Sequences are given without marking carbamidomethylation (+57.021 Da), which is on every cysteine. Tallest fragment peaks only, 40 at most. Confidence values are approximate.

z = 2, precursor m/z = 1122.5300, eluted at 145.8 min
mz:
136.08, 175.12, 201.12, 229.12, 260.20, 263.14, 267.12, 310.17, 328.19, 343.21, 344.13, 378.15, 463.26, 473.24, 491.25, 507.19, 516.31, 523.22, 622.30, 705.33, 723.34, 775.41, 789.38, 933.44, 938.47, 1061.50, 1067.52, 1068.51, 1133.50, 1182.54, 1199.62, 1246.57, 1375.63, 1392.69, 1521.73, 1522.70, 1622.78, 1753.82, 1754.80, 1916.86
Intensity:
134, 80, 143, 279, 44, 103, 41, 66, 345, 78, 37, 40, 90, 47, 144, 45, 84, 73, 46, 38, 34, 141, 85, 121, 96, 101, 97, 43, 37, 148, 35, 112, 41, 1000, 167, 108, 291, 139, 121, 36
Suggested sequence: EVVYMTEPIDEYCVQQLK
Conf.: 99%
Mods: only the fixed ones
Molecular formula: C99H154N22O33S2
Monoisotopic mass: 2243.0490 Da
Precursor error: -1.6 ppm
Intensity explained: 76%
Observed mass: 2243.045 Da
Fragment ions:
260.20  y2
516.31  y4
775.41  y6
938.47  y7
1067.52  y8
1182.54  y9
1392.69  y11
1521.73  y12
1622.78  y13
1753.82  y14
1916.86  y15
229.12  b2
328.19  b3
491.25  b4
622.30  b5
723.34  b6
310.17  b3-H2O
473.24  b4-H2O
705.33  b6-H2O
201.12  a2
463.26  a4
263.14  internal VY
136.08  immonium Y

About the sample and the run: This one is from Homo sapiens. Recorded for this sample: material: cell line. Frag. method: HCD.